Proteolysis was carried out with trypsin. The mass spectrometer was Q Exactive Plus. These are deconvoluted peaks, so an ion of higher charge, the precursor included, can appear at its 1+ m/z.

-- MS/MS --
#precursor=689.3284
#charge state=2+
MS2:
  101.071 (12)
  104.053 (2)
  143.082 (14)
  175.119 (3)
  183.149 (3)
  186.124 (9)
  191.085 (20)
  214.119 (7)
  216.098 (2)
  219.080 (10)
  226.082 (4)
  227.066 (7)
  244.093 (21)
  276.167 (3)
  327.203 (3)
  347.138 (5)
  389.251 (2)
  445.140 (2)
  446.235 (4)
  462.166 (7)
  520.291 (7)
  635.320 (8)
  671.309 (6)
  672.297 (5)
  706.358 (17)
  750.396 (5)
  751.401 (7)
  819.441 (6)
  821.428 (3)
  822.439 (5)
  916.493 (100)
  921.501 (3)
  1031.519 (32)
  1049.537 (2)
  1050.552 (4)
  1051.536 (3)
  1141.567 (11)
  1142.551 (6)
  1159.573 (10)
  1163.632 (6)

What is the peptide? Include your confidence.
SMQDPIADMLTR, near certain

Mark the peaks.
101.071 is Q immonium, 104.053 is M immonium, 175.119 is y1, 191.085 is a2, 216.098 is internal QD-CO, 219.080 is b2, 244.093 is internal QD, 276.167 is y2, 347.138 is b3, 389.251 is y3, 445.140 is b4-NH3, 462.166 is b4, 520.291 is y4, 635.320 is y5, 672.297 is b6, 706.358 is y6, 819.441 is y7, 916.493 is y8, 1031.519 is y9, 1141.567 is y10-H2O, 1142.551 is y10-NH3, 1159.573 is y10

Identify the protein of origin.
Small ribosomal subunit protein uS8 (rpsH, P0A7W9), residues 2 to 13.

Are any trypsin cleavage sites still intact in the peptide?
No, none.